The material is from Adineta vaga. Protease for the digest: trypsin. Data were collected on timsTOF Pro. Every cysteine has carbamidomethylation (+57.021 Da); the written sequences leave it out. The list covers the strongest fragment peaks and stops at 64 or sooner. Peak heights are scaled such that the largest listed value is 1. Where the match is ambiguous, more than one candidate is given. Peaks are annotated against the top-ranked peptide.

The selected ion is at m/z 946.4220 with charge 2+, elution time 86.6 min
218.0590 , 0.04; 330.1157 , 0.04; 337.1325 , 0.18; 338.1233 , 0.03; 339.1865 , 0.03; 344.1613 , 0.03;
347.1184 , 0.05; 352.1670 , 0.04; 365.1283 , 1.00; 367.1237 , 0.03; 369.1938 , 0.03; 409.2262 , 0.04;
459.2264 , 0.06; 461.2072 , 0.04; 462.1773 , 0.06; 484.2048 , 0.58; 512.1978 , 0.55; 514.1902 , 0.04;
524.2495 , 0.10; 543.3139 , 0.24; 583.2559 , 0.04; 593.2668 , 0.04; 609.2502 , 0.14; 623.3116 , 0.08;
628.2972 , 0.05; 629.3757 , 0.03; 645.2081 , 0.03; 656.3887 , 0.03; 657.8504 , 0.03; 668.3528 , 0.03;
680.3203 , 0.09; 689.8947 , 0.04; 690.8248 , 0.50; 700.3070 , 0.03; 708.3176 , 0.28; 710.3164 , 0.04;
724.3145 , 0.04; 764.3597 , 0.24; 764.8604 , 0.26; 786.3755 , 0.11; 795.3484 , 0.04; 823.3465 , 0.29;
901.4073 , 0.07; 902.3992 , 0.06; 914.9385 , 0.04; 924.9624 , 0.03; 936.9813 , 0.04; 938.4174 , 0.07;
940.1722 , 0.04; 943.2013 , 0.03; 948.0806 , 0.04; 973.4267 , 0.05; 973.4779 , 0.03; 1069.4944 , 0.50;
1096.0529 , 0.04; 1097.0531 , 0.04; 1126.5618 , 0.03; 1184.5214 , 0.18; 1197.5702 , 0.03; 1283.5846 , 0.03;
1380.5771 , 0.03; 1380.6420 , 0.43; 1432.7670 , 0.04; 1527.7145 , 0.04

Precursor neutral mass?
Mass (neutral) 1890.829 Da, computed as (m/z − 1.00728) × 2.

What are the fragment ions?
524.2495  y4
623.3116  y5
786.3755  y6
901.4073  y7
1069.4944  y9
1184.5214  y10
1283.5846  y11
1380.6420  y12
690.8248  y12^2
1527.7145  y13
764.3597  y13^2
218.0590  b2
365.1283  b3
512.1978  b4
609.2502  b5
708.3176  b6
823.3465  b7
347.1184  b3-H2O
973.4267  b9-H2O
337.1325  a3
484.2048  a4
680.3203  a6
795.3484  a7
352.1670  int GFF
459.2264  int FPVD
764.8604  y13^2 13C

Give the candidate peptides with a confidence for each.
CGFFPVDPADYVDAYR
How sure: secure
Competing matches: none in contention

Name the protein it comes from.
Small ribosomal subunit protein bS16m (EDS130_LOCUS4027, A0A814TTJ8, Adineta ricciae), residues 156 to 171 (not unique: other genes encoding it, 5).

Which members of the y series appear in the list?
y4, y5, y6, y7, y9, y10, y11, y12 and y13.